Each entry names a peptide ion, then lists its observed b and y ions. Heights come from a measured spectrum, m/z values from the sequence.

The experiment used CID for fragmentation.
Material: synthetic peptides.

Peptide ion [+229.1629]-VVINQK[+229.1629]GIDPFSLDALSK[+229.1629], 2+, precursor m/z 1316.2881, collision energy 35
376.276 10 y1+
428.307 20 b2+
463.308 50 y2+
541.391 20 b3+
576.392 30 y3+
647.429 200 y4+
655.434 30 b4+
713.445 70 b9++
762.456 40 y5+
783.493 30 b5+
875.540 20 y6+
962.572 50 y7+
993.077 50 b14++
1028.596 20 b15++
1046.096 30 y15++
1085.138 20 b16++
1102.638 20 y16++
1109.640 10 y8+
1140.750 110 b6+
1152.172 30 y17++
1197.772 90 b7+
1206.693 999 y9+
1321.720 10 y10+
1425.883 939 b9+
1434.804 10 y11+
1491.826 80 y12+
1670.004 20 b11+
1849.083 20 y13+
1870.120 10 b13+
1985.147 100 b14+

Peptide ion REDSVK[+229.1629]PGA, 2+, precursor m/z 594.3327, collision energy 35
244.129 70 y3+
286.151 80 b2+
350.731 20 y5++
394.247 10 y6++
401.178 989 b3+
451.761 10 y7++
472.772 609 b6++
488.210 80 b4+
516.282 50 y8++
521.298 90 b7++
549.809 260 b8++
587.278 150 b5+
601.387 100 y4+
700.456 50 y5+
787.488 999 y6+
902.514 110 y7+
944.536 60 b6+
1031.557 250 y8+

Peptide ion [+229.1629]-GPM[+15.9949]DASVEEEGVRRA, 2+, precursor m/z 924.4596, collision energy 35
558.347 143 y5+
601.810 143 y11++
646.307 571 b4+
687.390 143 y6+
804.376 48 b6+
816.432 143 y7+
879.936 999 b14++
903.444 95 b7+
1032.487 95 b8+
1131.575 48 y10+
1161.530 95 b9+
1202.612 856 y11+
1290.572 95 b10+

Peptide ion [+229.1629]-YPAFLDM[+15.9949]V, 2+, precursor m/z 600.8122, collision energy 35
265.122 189 y2+
380.149 378 y3+
393.234 351 b1+
490.286 27 b2+
493.233 297 y4+
561.323 540 b3+
640.301 297 y5+
708.392 999 b4+
808.391 324 y7+
821.476 918 b5+
936.503 567 b6+
1083.538 54 b7+

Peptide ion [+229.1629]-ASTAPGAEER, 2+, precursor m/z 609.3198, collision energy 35
175.119 110 y1+
301.207 150 b1+
304.162 739 y2+
388.239 140 b2+
415.704 20 y8++
433.204 30 y3+
459.220 20 y9++
489.287 230 b3+
504.241 30 y4+
560.324 769 b4+
561.263 190 y5+
657.377 20 b5+
658.315 300 y6+
714.398 100 b6+
729.353 150 y7+
785.435 260 b7+
830.400 160 y8+
914.478 999 b8+
917.432 410 y9+
1043.521 460 b9+

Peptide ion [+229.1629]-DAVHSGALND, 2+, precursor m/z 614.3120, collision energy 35
248.088 30 y2+
345.197 40 b1+
361.172 50 y3+
370.200 60 b5++
398.711 200 b6++
416.234 40 b2+
434.230 909 b7++
489.230 20 y5+
490.772 460 b8++
515.303 200 b3+
547.793 999 b9++
576.262 50 y6+
652.362 250 b4+
713.321 80 y7+
739.394 110 b5+
796.415 40 b6+
867.452 110 b7+
883.427 10 y9+
980.536 50 b8+

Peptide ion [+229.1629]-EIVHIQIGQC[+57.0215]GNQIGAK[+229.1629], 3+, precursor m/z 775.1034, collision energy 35
354.716 190 b4++
359.213 40 b1+
376.276 250 y1+
411.258 100 b5++
430.264 10 y6++
447.313 120 y2+
458.774 20 y7++
472.297 80 b2+
475.287 659 b6++
504.334 979 y3+
531.829 310 b7++
538.790 40 y8++
560.340 130 b8++
571.365 280 b3+
602.819 30 y9++
617.418 460 y4+
624.369 260 b9++
631.330 50 y10++
687.872 140 y11++
704.384 270 b10++
708.424 290 b4+
732.895 120 b11++
745.477 130 y5+
751.901 70 y12++
789.917 150 b12++
808.443 60 y13++
821.508 280 b5+
853.946 999 b13++
859.520 90 y6+
876.972 50 y14++
910.488 649 b14++
916.541 290 y7+
926.507 30 y15++
938.999 190 b15++
949.567 180 b6+
974.517 250 b16++
983.049 40 y16++
1062.651 190 b7+
1076.572 220 y8+
1119.672 60 b8+
1204.631 60 y9+
1247.731 70 b9+
1261.652 240 y10+
1374.736 100 y11+
1502.795 10 y12+

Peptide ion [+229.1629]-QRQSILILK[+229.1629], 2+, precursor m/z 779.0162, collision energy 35
358.229 81 b1+
376.276 999 y1+
414.810 13 y5++
421.756 27 b5++
478.298 243 b6++
489.360 837 y2+
514.330 216 b2+
522.355 27 y7++
534.840 230 b7++
591.382 175 b8++
600.406 189 y8++
602.444 391 y3+
642.388 81 b3+
715.528 378 y4+
729.421 149 b4+
828.612 122 y5+
842.505 149 b5+
915.644 189 y6+
955.589 338 b6+
1043.703 324 y7+
1068.673 607 b7+
1181.757 756 b8+
1199.804 297 y8+